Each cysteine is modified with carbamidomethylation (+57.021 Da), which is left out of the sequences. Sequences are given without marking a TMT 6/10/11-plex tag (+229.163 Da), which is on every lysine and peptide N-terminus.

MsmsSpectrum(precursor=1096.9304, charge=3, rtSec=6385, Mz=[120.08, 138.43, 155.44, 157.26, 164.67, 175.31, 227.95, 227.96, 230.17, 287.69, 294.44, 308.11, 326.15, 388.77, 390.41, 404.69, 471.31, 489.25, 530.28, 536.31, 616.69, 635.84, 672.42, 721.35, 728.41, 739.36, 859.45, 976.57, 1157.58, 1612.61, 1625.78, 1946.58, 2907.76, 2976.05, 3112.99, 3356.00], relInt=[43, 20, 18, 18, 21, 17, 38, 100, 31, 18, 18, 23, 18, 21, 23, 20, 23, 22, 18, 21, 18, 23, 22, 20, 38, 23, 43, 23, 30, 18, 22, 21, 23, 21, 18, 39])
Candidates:
1) QLQEMPSNLLTPTAFAQNVVEVLCK [90%]
Calculated monoisotopic mass: 3287.7664 Da
Precursor error: +0.9 ppm
Intensity explained: 27%
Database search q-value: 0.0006
Order not fixed by the main ion series: Q1-L2, Q3-E4, P6-N8, L9-V19, V20-L23, C24-K25
Peak assignments: 120.08 imm F | 230.17 whole tag | 471.31 b2 | 536.31 y2 | 728.41 b4 | 859.45 b5 | 976.57 y6 | 1157.58 b8

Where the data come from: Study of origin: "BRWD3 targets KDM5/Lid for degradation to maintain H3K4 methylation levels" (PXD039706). The sample material stems from Drosophila melanogaster. Sample conditions: material: embryos; time: 18-24 h after egg laying; extract: anti-HA immunoprecipitation; mixed conditions: BRWD3-HA IP and Oregon-R control IP, 3 replicates each. The peptides result from digestion with trypsin. Fragmentation: HCD; instrument: Orbitrap Fusion.